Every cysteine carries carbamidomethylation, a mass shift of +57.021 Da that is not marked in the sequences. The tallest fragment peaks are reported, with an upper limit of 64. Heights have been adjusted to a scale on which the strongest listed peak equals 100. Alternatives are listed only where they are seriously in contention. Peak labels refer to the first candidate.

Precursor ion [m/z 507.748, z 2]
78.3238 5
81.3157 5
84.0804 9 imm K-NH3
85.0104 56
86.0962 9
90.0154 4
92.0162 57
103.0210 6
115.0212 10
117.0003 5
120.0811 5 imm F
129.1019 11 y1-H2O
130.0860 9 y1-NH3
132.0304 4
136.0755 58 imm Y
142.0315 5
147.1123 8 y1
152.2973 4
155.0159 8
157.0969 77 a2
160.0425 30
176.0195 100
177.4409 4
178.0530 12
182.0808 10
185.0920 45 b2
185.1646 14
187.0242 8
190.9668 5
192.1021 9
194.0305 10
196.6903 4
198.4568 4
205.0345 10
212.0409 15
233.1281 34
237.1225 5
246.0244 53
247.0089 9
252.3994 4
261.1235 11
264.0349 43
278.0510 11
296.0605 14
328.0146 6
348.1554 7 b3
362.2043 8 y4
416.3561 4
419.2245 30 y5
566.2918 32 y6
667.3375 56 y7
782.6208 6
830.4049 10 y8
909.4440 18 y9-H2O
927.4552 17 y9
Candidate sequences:
1) SPYTFGGGTK (about even)
2) SYPTFGGGTK (less likely)
Two adjacent residues could be the other way round.
Precursor neutral mass: 1013.481 Da

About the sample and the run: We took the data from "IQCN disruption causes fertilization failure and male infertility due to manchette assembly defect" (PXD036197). Species sampled: Mus musculus. The sample: strain: C57BL/6J; material: testis; time: 8 weeks of age; extract: calmodulin immunoprecipitation eluate. The digesting enzyme was trypsin. Which instrument? Q Exactive HF. Fragment m/z values are singly charged equivalents where a charge could be assigned, and as recorded otherwise.